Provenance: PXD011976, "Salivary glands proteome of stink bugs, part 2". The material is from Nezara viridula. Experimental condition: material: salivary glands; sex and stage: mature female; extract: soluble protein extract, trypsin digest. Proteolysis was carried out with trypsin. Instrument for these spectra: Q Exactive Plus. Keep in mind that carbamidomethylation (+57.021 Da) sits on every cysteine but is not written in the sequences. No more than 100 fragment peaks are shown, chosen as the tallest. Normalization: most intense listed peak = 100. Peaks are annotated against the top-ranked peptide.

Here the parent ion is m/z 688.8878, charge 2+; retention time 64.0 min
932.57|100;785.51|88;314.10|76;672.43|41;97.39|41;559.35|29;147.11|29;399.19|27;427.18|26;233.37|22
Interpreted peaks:
y1 147.11
b3-H2O 314.10
b4-H2O 427.18
y5 559.35
y6 672.43
y7 785.51
y8 932.57
Putative peptide: EDSLFLLDALLK - 90%
Explained intensity: 81%
Source protein: Pre-rRNA-processing protein Ipi1 N-terminal domain-containing protein (NEZAVI_LOCUS15759, A0A9P0HTT7)
Position in protein: 164-175
Organism: Nezara viridula
Order not shown by the fragments: E1-L4, D8-L11